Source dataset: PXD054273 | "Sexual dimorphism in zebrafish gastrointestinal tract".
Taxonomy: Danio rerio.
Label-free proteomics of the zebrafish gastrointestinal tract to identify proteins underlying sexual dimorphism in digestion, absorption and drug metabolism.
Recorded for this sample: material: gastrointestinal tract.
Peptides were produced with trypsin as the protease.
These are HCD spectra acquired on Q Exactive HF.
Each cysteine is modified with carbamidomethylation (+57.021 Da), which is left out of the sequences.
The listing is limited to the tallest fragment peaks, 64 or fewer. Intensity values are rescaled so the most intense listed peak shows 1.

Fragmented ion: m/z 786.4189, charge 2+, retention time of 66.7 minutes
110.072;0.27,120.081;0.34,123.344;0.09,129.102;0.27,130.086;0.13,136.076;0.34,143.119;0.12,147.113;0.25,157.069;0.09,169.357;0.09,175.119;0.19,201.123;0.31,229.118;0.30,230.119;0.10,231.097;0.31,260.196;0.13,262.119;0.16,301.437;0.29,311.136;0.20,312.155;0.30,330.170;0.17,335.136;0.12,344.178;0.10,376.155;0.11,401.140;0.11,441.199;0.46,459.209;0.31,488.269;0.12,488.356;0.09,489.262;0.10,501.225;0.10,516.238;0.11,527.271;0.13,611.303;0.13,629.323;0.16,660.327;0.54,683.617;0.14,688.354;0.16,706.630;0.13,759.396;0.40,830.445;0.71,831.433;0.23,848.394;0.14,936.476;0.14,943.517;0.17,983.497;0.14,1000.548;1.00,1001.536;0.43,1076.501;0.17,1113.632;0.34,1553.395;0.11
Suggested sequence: DLTEIGIAVGNNDIK
P(correct): 99%
PTMs: none
Mass error: +1.9 ppm
Cleavages seen: 11 of 14
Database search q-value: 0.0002
Taxon: Danio rerio
Precursor neutral mass: 1570.823 Da
Assignments: y10 at 1000.548, y8 at 830.445, y6 at 660.327, b4-H2O at 441.199, y7 at 759.396, y11 at 1113.632, int. TE at 231.097, b4 at 459.209, a2 at 201.123, b2 at 229.118, b3-H2O at 312.155, y1-H2O at 129.102, y1 at 147.113, b3 at 330.170, y9 at 943.517, b6 at 629.323, y10-NH3 at 983.497, y1-NH3 at 130.086, b6-H2O at 611.303, y2 at 260.196, int. GNND at 401.140, y4 at 489.262